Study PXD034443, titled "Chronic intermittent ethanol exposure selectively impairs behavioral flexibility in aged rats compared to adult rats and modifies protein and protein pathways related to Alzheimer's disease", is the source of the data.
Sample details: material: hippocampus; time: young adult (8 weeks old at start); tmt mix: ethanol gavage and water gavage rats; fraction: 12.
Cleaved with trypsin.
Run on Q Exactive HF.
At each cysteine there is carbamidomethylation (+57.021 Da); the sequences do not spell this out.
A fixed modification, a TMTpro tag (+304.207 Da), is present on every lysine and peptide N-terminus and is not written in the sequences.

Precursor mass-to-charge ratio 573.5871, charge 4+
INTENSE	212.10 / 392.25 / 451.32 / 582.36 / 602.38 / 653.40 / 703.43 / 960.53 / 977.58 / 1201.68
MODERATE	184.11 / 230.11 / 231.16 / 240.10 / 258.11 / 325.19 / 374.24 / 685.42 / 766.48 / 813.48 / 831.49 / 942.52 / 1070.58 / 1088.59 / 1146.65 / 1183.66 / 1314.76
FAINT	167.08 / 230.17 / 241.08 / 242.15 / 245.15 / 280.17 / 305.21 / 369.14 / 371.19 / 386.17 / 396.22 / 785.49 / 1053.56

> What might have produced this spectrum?
SPLTQEQLIPNLAMK
Match probability: 0.99

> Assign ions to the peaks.
y_2 (582.36) | b_3 (602.38) | y_1 (451.32) | internal PN (212.10) | b_4 (703.43) | b_1 (392.25) | y_3 (653.40) | b_6 (960.53) | y_6 (977.58) | b_8 (1201.68) | b_4-H2O (685.42) | b_5 (831.49) | internal IPN (325.19) | b_7 (1088.59) | b_5-H2O (813.48) | internal QE (258.11) | b_7-H2O (1070.58) | b_6-H2O (942.52) | b_9 (1314.76) | internal TQ (230.11) | y_4 (766.48) | b_8-H2O (1183.66) | internal QE-H2O (240.10) | internal PN-CO (184.11) | internal PNLA (396.22) | whole tag (305.21) | internal EQL (371.19) | internal QEQ (386.17) | internal QL (242.15)

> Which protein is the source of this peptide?
E3 ubiquitin-protein ligase CHIP (Stub1, A6HD62), residues 274 to 288.